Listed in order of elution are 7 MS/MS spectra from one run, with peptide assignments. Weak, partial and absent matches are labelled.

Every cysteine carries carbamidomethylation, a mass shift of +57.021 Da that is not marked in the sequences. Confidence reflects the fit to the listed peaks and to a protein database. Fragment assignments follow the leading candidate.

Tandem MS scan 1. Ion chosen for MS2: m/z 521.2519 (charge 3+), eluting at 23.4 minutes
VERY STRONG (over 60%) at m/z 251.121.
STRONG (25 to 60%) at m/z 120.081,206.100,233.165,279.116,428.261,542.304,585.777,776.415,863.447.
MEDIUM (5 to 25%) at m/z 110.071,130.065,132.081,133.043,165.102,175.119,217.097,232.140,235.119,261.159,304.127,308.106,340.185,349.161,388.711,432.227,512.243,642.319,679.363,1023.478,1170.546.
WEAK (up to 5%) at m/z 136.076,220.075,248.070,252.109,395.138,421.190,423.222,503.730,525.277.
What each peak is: imm. H = 110.071 | imm. F = 120.081 | imm. C(cam) = 133.043 | y1 = 175.119 | internal CS-CO = 220.075 | y2 = 232.140 | internal FI-CO = 233.165 | internal PH = 235.119 | internal CS = 248.070 | a2 = 251.121 | internal HN = 252.109 | internal FI = 261.159 | b2 = 279.116 | internal FC = 308.106 | y6²⁺ = 340.185 | internal PHN = 349.161 | y7²⁺ = 388.711 | internal FCS = 395.138 | internal IFC = 421.190 | y8-H2O²⁺ = 423.222 | y4 = 428.261 | y8²⁺ = 432.227 | y9-NH3²⁺ = 503.730 | y9²⁺ = 512.243 | y5-NH3 = 525.277 | y5 = 542.304 | y10²⁺ = 585.777 | y11²⁺ = 642.319 | y6 = 679.363 | y7 = 776.415 | y8 = 863.447 | y9 = 1023.478 | y10 = 1170.546
Rank 1: MFIFCSPHNPVGR
Conf.: high
Not ruled out: none

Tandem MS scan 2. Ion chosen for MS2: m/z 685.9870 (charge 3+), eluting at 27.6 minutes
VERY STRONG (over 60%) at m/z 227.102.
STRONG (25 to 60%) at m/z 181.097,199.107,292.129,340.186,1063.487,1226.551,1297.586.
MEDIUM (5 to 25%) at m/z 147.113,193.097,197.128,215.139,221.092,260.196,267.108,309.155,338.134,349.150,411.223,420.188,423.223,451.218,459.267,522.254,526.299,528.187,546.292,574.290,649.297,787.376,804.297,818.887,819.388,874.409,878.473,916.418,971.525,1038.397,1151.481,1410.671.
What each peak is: y1 = 147.113 | internal GY-CO = 193.097 | internal PE-CO = 199.107 | internal GY = 221.092 | internal PE = 227.102 | y2 = 260.196 | internal HE = 267.108 | b3 = 292.129 | internal PEI = 340.186 | internal GYQ = 349.150 | internal PEIA = 411.223 | b4 = 420.188 | y4 = 526.299 | internal ETCH = 528.187 | internal PEIAY = 574.290 | y10²⁺ = 649.297 | y6 = 787.376 | y13²⁺ = 818.887 | y13²⁺+i = 819.388 | y14-NH3²⁺ = 874.409 | y7 = 916.418 | y8 = 1063.487 | y9 = 1226.551 | y10 = 1297.586 | y11 = 1410.671
Rank 1: AGYQPEIAYFETCHELK
Conf.: high
Not ruled out: none

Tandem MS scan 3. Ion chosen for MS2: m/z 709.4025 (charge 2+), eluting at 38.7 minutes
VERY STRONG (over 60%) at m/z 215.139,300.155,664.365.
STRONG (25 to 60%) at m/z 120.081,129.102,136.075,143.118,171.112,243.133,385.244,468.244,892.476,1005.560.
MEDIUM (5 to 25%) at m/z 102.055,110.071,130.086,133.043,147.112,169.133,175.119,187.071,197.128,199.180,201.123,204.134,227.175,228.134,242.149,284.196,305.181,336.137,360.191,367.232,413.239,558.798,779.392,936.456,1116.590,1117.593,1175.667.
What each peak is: imm. E = 102.055 | y1-H2O = 129.102 | y1-NH3 = 130.086 | imm. Y = 136.075 | internal GI-CO = 143.118 | y1 = 147.112 | internal PV-CO = 169.133 | internal GI = 171.112 | internal EG = 187.071 | internal PV = 197.128 | internal II-CO = 199.180 | y2 = 204.134 | a2 = 215.139 | internal II = 227.175 | b2 = 243.133 | internal GII = 284.196 | b3 = 300.155 | y3 = 305.181 | internal PVY = 360.191 | a4 = 385.244 | b4 = 413.239 | y4 = 468.244 | y6 = 664.365 | y7 = 779.392 | y8 = 892.476 | y9 = 1005.560 | y11 = 1175.667
Rank 1: LEGIILDPVYTGK
Conf.: high
Not ruled out: none

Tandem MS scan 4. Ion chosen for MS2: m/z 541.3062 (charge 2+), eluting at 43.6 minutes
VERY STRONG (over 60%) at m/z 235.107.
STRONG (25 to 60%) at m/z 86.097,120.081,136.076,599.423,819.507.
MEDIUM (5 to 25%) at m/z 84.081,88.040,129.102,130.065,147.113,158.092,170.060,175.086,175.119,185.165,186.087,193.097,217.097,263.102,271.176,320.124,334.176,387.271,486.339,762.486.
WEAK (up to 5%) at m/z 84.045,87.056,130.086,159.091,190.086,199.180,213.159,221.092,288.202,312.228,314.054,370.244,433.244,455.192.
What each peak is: imm. L/I = 86.097 | a1 = 88.040 | imm. F = 120.081 | imm. Y = 136.076 | y1-NH3 = 158.092 | y1 = 175.119 | internal LV-CO = 185.165 | internal GY-CO = 193.097 | internal LV = 213.159 | internal GY = 221.092 | a2 = 235.107 | b2 = 263.102 | y2-NH3 = 271.176 | y2 = 288.202 | internal LVV = 312.228 | b3 = 320.124 | internal GYL = 334.176 | y3-NH3 = 370.244 | y3 = 387.271 | internal GYLV = 433.244 | y4 = 486.339 | y5 = 599.423 | y6 = 762.486 | y7 = 819.507
Rank 1: DFGYLVVIR
Conf.: high
Not ruled out: none

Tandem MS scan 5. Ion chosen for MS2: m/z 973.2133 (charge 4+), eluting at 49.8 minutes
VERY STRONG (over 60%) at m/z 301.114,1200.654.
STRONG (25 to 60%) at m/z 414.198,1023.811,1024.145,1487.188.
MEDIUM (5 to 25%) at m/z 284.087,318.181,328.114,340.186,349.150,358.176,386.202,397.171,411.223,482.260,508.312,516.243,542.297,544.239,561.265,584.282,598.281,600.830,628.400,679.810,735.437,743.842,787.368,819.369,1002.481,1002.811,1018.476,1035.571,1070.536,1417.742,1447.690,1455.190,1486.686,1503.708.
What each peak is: b3-NH3 = 284.087 | b3 = 301.114 | internal GLF = 318.181 | internal YQG = 349.150 | internal PPY = 358.176 | a4 = 386.202 | b4-NH3 = 397.171 | b4 = 414.198 | y4 = 508.312 | internal PPYLA = 542.297 | b5-NH3 = 544.239 | b5 = 561.265 | y6 = 735.437 | y27³⁺ = 1023.811 | y27³⁺+i = 1024.145 | y26²⁺ = 1486.686 | y26²⁺+i = 1487.188
Rank 1: NEGLFIFPPYLAGEHSGWYQGSADAM(ox)YHNITFLK
Conf.: low
Not ruled out: none

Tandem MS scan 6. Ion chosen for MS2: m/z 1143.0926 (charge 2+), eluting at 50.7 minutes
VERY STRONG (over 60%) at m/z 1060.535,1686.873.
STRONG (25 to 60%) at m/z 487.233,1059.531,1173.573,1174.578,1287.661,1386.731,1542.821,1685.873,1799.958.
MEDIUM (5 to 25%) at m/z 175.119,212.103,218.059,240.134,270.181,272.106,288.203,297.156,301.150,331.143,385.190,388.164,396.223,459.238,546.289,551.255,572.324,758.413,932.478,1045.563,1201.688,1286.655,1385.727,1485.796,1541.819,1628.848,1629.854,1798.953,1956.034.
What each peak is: y1 = 175.119 | b2 = 218.059 | internal LGV = 270.181 | y2 = 288.203 | internal GSGV = 301.150 | b3 = 331.143 | b4 = 388.164 | a5 = 459.238 | b5 = 487.233 | y4 = 546.289 | y9 = 1059.531 | y9+i = 1060.535 | y10 = 1173.573 | y11 = 1286.655 | y12 = 1385.727 | y14 = 1541.819 | y15 = 1628.848 | y16 = 1685.873 | y17 = 1798.953
Rank 1: GCLGVIGSGVVLNPSSLEEELR
Conf.: high
Not ruled out: none

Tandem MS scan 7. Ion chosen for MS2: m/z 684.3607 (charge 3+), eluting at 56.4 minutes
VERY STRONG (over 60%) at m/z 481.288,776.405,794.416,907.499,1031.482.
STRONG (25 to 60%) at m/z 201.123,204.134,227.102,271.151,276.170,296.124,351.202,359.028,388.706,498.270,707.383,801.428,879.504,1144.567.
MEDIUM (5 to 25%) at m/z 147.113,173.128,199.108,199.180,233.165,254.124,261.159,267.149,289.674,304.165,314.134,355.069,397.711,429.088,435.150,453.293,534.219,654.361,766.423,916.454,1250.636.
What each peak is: internal SL-CO = 173.128 | internal PE-CO = 199.108 | internal SL = 201.123 | y2 = 204.134 | internal PE = 227.102 | b2-NH3 = 254.124 | b2 = 271.151 | internal FK = 276.170 | b5²⁺ = 289.674 | internal PES-H2O = 296.124 | internal FGV = 304.165 | internal PES = 314.134 | y3 = 351.202 | b7-H2O²⁺ = 388.706 | b7²⁺ = 397.711 | internal DDFG = 435.150 | a4 = 453.293 | b4 = 481.288 | y4 = 498.270 | y6 = 654.361 | b6 = 707.383 | a7 = 766.423 | b7-H2O = 776.405 | b7 = 794.416 | y7 = 801.428 | a8 = 879.504 | b8 = 907.499 | y8 = 916.454 | y9 = 1031.482 | y10 = 1144.567 | b11 = 1250.636
Rank 1: NRPLPESLIDDFGVFFKG
Conf.: high
Not ruled out: none

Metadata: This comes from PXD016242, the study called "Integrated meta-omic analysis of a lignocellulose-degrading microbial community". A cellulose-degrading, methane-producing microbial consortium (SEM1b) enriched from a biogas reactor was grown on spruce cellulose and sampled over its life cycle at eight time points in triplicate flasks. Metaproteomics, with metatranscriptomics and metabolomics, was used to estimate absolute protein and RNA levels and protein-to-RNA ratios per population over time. Cells separated from substrate by centrifugation, bead-beating lysis, SDS-PAGE with each lane cut into 16 slices, in-gel trypsin digestion, C18 desalting; nanoLC-MS/MS on Q Exactive, 90 min gradient, data-dependent top-10, label-free quantification. Experimental condition: organism: SEM1b microbial consortium (Ruminiclostridium thermocellum, Coprothermobacter proteolyticus, Methanothermobacter thermautotrophicus and others); material: cells from culture; medium: spruce cellulose medium; time: 13 h. Digest: trypsin. MS2 spectra: HCD, acquired on Q Exactive.